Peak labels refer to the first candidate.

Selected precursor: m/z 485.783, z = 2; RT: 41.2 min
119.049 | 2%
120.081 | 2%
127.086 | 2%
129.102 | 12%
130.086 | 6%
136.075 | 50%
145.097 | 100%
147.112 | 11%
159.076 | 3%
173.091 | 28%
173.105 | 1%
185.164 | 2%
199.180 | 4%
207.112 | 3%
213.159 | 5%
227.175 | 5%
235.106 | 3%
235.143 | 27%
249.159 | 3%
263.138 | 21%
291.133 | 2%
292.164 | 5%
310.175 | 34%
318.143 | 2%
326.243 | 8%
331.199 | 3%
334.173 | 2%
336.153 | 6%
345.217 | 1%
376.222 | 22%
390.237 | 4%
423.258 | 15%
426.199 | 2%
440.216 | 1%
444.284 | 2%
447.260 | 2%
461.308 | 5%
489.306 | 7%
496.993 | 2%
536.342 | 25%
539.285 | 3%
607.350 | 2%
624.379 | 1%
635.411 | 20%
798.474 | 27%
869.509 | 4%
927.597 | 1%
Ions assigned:
y1-H2O 129.102
y1-NH3 130.086
imm. Y 136.075
a2 145.097
y1 147.112
b2 173.091
internal-VL-CO 185.164
internal-LL-CO 199.180
internal-AY-CO 207.112
internal-VL 213.159
internal-LL 227.175
internal-AY 235.106
internal-YV-CO 235.143
internal-YV 263.138
y2-H2O 292.164
y2 310.175
b3-H2O 318.143
internal-VLL 326.243
internal-AYV 334.173
b3 336.153
internal-YVL 376.222
internal-LLY 390.237
y3 423.258
internal-AYVL 447.260
internal-YVLL 489.306
y4 536.342
y5 635.411
y6 798.474
y7 869.509
Possible identities: {"TAYVLLYK": "99%"}
Formula: C48H75N9O12
Calculated mass: 969.5535 Da
Bond coverage: 7 of 7
Source protein: Ubiquitin carboxyl-terminal hydrolase 38 (USP38, Q8NB14)
Protein positions: 940-947

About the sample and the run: Material from Homo sapiens was analysed. Fragmented using HCD.